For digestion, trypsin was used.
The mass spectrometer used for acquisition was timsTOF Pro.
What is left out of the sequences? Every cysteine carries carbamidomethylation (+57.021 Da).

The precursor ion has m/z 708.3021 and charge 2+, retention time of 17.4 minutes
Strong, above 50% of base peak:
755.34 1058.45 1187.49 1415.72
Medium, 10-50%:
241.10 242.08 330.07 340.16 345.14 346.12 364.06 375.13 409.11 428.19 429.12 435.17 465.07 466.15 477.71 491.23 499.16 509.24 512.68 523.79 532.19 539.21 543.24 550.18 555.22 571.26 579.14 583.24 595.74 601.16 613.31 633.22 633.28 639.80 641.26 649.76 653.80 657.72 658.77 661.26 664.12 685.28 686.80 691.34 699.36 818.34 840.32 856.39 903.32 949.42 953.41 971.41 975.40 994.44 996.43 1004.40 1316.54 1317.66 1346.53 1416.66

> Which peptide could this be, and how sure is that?
VEESDTSLCTM[+15.9949]K [99%]

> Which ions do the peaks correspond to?
555.22: y4
755.34: y6
856.39: y7
971.41: y8
1058.45: y9
1187.49: y10
1316.54: y11
658.77: y11²⁺
661.26: b6
491.23: y4-CH4SO
691.34: y6-CH4SO
953.41: y8-H2O
994.44: y9-CH4SO
649.76: y11-H2O²⁺
346.12: int. EES

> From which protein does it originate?
protein-glutamine gamma-glutamyltransferase (A0A8C1ILC6, Cyprinus carpio), residues 613 to 624; it is shared, with other genes numbering 2.

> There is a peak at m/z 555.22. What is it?
You are looking at y4 at m/z 555.22, which corresponds to the last 4 residues (CTMK), charge 1+.

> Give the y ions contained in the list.
y4, y6, y7, y8, y9, y10 and y11.

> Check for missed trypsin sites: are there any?
No missed cleavages.